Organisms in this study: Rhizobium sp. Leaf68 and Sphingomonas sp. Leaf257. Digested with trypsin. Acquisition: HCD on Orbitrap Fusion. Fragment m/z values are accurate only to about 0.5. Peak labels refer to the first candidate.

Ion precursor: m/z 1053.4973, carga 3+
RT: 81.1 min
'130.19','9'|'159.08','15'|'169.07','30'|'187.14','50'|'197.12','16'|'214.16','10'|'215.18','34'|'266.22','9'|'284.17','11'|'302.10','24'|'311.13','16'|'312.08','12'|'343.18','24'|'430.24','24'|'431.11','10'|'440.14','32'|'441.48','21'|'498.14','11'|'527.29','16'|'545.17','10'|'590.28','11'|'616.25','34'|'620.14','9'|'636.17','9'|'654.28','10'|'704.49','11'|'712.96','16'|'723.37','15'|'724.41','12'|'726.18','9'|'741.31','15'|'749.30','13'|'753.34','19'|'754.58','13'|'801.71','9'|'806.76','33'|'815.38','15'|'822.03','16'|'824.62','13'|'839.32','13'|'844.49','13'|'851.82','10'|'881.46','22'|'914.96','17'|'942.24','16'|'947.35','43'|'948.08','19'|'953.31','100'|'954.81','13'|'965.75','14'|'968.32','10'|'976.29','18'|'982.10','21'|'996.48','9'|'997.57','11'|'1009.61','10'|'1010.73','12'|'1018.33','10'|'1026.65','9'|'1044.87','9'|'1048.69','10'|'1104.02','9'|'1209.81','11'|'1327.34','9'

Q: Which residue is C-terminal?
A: Arginine, R.

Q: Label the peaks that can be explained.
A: 159.08 (immonium W), 187.14 (a2), 197.12 (b2-H2O), 215.18 (b2), 284.17 (b3-H2O), 302.10 (b3), 343.18 (y3), 430.24 (y4), 498.14 (b5), 616.25 (y5), 712.96 (y13²⁺), 723.37 (b7-H2O), 741.31 (b7), 753.34 (y6), 806.76 (y21³⁺), 822.03 (y15²⁺), 881.46 (y8), 914.96 (y16²⁺), 953.31 (y25³⁺), 996.48 (y17²⁺), 1104.02 (y19²⁺), 1209.81 (y21²⁺)

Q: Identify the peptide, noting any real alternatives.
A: TLSPVNEPNTNYWFAANTQEGAHWSPAR - near certain, 99%

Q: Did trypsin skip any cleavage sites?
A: There are none.